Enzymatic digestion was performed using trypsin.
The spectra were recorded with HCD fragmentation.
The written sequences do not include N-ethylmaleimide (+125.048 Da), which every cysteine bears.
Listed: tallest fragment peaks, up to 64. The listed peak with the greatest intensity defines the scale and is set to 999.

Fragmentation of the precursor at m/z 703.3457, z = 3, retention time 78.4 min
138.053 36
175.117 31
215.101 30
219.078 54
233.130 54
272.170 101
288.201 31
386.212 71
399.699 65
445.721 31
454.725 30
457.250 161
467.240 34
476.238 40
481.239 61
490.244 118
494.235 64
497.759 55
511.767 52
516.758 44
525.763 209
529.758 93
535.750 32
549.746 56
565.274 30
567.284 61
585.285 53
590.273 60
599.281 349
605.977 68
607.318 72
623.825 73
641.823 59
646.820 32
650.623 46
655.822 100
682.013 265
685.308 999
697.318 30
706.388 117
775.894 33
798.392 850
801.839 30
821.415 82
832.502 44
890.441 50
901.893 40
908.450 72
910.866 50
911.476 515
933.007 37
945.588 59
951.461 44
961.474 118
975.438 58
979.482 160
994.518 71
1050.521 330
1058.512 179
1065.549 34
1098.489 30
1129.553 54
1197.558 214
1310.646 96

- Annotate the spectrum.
  175.117 is y1, 215.101 is internal VD, 219.078 is internal AM(+15.99), 272.170 is y2, 386.212 is y3, 399.699 is y6++, 445.721 is b8-H2O++, 454.725 is b8++, 457.250 is y4, 481.239 is b9-H2O++, 490.244 is b9++, 494.235 is b4, 497.759 is y8-CH4SO++, 516.758 is b10-H2O++, 525.763 is b10++, 529.758 is y8++, 565.274 is y9++, 590.273 is b11-H2O++, 599.281 is b11++, 607.318 is b5, 646.820 is b12-H2O++, 655.822 is b12++, 682.013 is p-CH4SO+++, 685.308 is y5, 706.388 is b6, 798.392 is y6, 821.415 is b7, 890.441 is b8-H2O, 908.450 is b8, 911.476 is y7, 961.474 is b9-H2O, 979.482 is b9, 994.518 is y8-CH4SO, 1050.521 is b10, 1058.512 is y8, 1065.549 is y9-CH4SO, 1129.553 is y9, 1197.558 is b11, 1310.646 is b12

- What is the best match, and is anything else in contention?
  LDHQLVDSAAM(+15.99)LICANPR
Confidence in the match: near certain